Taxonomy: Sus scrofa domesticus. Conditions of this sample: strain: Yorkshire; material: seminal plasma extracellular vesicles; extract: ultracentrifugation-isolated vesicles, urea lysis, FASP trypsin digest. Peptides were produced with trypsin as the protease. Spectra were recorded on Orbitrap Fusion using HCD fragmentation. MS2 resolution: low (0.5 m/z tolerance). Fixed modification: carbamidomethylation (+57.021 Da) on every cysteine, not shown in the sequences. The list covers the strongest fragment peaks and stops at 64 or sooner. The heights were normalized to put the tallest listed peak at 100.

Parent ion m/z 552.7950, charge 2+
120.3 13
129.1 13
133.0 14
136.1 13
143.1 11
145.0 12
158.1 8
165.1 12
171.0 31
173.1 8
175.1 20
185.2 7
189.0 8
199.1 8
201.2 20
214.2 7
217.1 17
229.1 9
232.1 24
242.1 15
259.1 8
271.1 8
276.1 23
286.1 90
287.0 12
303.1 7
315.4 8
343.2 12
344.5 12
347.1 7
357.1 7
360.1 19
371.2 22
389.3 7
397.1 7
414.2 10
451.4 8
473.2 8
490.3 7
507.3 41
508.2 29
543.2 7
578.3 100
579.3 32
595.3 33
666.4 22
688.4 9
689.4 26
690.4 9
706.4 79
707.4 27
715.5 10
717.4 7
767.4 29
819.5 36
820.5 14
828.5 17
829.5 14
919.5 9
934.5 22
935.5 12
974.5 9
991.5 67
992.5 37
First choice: IGDLQAFQGR (99%)
Molecular formula: C48H77N15O15
Calculated monoisotopic mass: 1103.5724 Da
Error: +2.8 ppm
Share of listed intensity explained: 60%
Residues whose order the peaks leave open: none
Assignments:
- a2+, 143.1
- y1-NH3+, 158.1
- b2+, 171.0
- y1+, 175.1
- y2-H2O+, 214.2
- y2+, 232.1
- b3+, 286.1
- y3-NH3+, 343.2
- y3+, 360.1
- a4+, 371.2
- y4-NH3+, 490.3
- y4+, 507.3
- y5+, 578.3
- y5+ isotope, 579.3
- y6-H2O+, 688.4
- y6+, 706.4
- y6+ isotope, 707.4
- a7+, 717.4
- y7+, 819.5
- y7+ isotope, 820.5
- y8+, 934.5
- y8+ isotope, 935.5
- y9-NH3+, 974.5
- y9+, 991.5
- y9+ isotope, 992.5